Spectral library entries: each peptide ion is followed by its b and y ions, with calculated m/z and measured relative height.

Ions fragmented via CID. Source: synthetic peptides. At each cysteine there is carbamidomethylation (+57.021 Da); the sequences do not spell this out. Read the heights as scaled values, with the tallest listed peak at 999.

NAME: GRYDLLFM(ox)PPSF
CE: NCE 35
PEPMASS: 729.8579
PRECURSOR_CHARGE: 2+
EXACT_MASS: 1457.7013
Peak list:
  350.171 60 <y3>
  447.224 609 <y4>
  492.220 20 <b4>
  555.276 10 <b9++>
  594.259 220 <y5>
  603.802 20 <b10++>
  605.304 60 <b5>
  647.318 120 <b11++>
  718.388 80 <b6>
  741.328 30 <y6>
  854.412 40 <y7>
  865.457 280 <b7>
  1012.492 999 <b8>
$$$$

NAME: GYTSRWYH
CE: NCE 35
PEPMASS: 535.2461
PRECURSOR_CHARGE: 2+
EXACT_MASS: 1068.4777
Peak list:
  156.077 170 <y1>
  221.092 68 <b2>
  319.140 136 <y2>
  322.140 68 <b3>
  374.680 57 <y5++>
  376.180 23 <b6++>
  409.172 23 <b4>
  425.204 409 <y6++>
  457.711 23 <b7++>
  505.219 352 <y3>
  506.735 238 <y7++>
  565.273 114 <b5>
  661.320 57 <y4>
  748.353 193 <y5>
  751.352 159 <b6>
  849.400 272 <y6>
  914.416 999 <b7>
$$$$

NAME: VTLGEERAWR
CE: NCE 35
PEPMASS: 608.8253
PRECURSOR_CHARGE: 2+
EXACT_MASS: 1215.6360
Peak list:
  175.119 166 <y1>
  201.123 83 <b2>
  314.207 28 <b3>
  359.193 916 <y5++>
  361.198 222 <y2>
  371.229 55 <b4>
  393.211 55 <b7++>
  423.714 83 <y6++>
  428.730 250 <b8++>
  432.235 527 <y3>
  452.225 222 <y7++>
  500.271 721 <b5>
  508.767 638 <y8++>
  521.769 83 <b9++>
  559.291 583 <y9++>
  588.336 749 <y4>
  629.314 83 <b6>
  717.379 305 <y5>
  785.415 333 <b7>
  846.422 28 <y6>
  856.452 389 <b8>
  903.443 166 <y7>
  1016.527 111 <y8>
  1042.532 999 <b9>
$$$$

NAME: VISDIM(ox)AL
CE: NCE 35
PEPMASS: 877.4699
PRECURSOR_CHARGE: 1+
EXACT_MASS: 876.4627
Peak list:
  350.174 170 <y3>
  415.219 130 <b4>
  463.258 190 <y4>
  528.303 200 <b5>
  578.285 50 <y5>
  665.317 250 <y6>
  675.338 480 <b6>
  746.375 999 <b7>
$$$$

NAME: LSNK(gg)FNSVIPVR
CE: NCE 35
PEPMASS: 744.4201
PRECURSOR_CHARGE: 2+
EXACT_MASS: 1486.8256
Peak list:
  371.240 999 <y3>
  484.324 290 <y4>
  557.304 80 <b4>
  583.393 40 <y5>
  587.341 40 <y9++>
  644.362 180 <y10++>
  670.425 90 <y6>
  687.878 190 <y11++>
  704.373 70 <b5>
  784.468 120 <y7>
  818.416 50 <b6>
  905.448 20 <b7>
  931.536 150 <y8>
  1004.516 160 <b8>
  1117.600 719 <b9>
  1173.674 20 <y9>
  1313.721 60 <b11>
$$$$

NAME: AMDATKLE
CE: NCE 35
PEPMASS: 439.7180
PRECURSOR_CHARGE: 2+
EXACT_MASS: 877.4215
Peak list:
  148.060 50 <y1>
  203.085 260 <b2>
  261.145 30 <y2>
  318.112 140 <b3>
  338.679 20 <y6++>
  366.191 10 <b7++>
  389.149 140 <b4>
  404.199 80 <y7++>
  490.197 210 <b5>
  561.324 160 <y5>
  618.292 40 <b6>
  676.351 999 <y6>
  731.376 100 <b7>
$$$$

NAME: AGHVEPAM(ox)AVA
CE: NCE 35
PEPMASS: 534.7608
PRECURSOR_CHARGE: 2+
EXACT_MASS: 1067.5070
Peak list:
  440.703 170 <b9++>
  490.237 999 <b10++>
  494.236 30 <b5>
  575.286 20 <y6>
  809.361 20 <b8>
  880.398 70 <b9>
$$$$

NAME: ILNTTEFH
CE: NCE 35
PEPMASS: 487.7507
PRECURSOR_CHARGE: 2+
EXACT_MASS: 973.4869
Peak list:
  227.175 330 <b2>
  303.145 70 <y2>
  341.218 70 <b3>
  374.667 60 <y6++>
  431.209 90 <y7++>
  432.188 90 <y3>
  442.266 70 <b4>
  533.235 110 <y4>
  543.314 20 <b5>
  634.283 130 <y5>
  672.356 30 <b6>
  748.326 999 <y6>
  861.410 90 <y7>
$$$$

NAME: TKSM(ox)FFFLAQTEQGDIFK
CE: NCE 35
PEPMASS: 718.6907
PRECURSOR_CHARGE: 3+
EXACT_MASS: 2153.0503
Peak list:
  230.150 20 <b2>
  261.650 10 <y4++>
  294.181 70 <y2>
  407.265 50 <y3>
  453.215 20 <b7++>
  464.217 10 <b4>
  469.235 50 <y8++>
  509.757 40 <b8++>
  522.292 60 <y4>
  533.264 70 <y9++>
  545.276 100 <b9++>
  568.783 70 <y10++>
  579.314 190 <y5>
  609.305 140 <b10++>
  611.286 40 <b5>
  625.325 60 <y11++>
  659.829 80 <b11++>
  698.859 40 <y12++>
  707.372 999 <y6>
  758.354 60 <b6>
  772.393 30 <y13++>
  788.379 110 <b13++>
  816.890 30 <b14++>
  836.415 220 <y7>
  845.927 10 <y14++>
  874.403 80 <b15++>
  905.423 90 <b7>
  919.445 30 <y15++>
  930.945 150 <b16++>
  937.463 230 <y8>
  962.961 40 <y16++>
  1004.480 140 <b17++>
  1018.507 120 <b8>
  1065.521 110 <y9>
  1089.544 100 <b9>
  1136.558 50 <y10>
  1217.602 30 <b10>
  1318.650 10 <b11>
$$$$

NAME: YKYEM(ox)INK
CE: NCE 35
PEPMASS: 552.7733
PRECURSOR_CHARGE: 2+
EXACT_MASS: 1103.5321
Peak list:
  261.156 50 <y2>
  292.166 240 <b2>
  374.240 30 <y3>
  455.229 90 <b3>
  471.242 240 <y7++>
  521.275 859 <y4>
  584.271 50 <b4>
  650.318 160 <y5>
  731.307 30 <b5>
  813.381 999 <y6>
  844.391 70 <b6>
  941.476 30 <y7>
  958.434 70 <b7>
$$$$

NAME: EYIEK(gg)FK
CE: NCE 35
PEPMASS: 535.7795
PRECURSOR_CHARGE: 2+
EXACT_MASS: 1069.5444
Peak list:
  293.113 190 <b2>
  294.181 480 <y2>
  333.184 20 <y4++>
  389.193 100 <b5++>
  389.727 539 <y5++>
  406.197 60 <b3>
  471.258 50 <y6++>
  536.319 20 <y3>
  665.362 999 <y4>
  777.378 50 <b5>
  778.446 450 <y5>
  924.446 50 <b6>
$$$$

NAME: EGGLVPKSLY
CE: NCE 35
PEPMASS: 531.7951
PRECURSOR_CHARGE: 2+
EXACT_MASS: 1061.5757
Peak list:
  182.081 170 <y1>
  244.093 20 <b3>
  295.165 20 <y2>
  357.177 60 <b4>
  410.252 190 <y7++>
  438.763 380 <y8++>
  441.258 60 <b9++>
  456.245 230 <b5>
  510.292 10 <y4>
  607.345 999 <y5>
  706.413 190 <y6>
  768.425 20 <b8>
  819.497 20 <y7>
  881.509 180 <b9>
$$$$

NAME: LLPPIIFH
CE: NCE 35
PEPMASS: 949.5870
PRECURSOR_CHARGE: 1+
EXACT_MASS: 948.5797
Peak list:
  416.229 10 <y3>
  421.281 60 <b4>
  534.365 20 <b5>
  626.366 20 <y5>
  647.449 90 <b6>
  723.419 999 <y6>
  794.517 200 <b7>
  836.503 10 <y7>
$$$$

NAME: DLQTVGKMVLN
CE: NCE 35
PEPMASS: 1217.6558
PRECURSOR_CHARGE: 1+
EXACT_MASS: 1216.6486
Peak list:
  357.177 20 <b3>
  458.225 40 <b4>
  557.293 130 <b5>
  604.349 60 <y5>
  614.314 70 <b6>
  661.370 260 <y6>
  742.409 80 <b7>
  760.439 70 <y7>
  861.486 80 <y8>
  873.450 599 <b8>
  972.518 899 <b9>
  989.545 20 <y9>
  1085.602 999 <b10>
  1102.629 290 <y10>
$$$$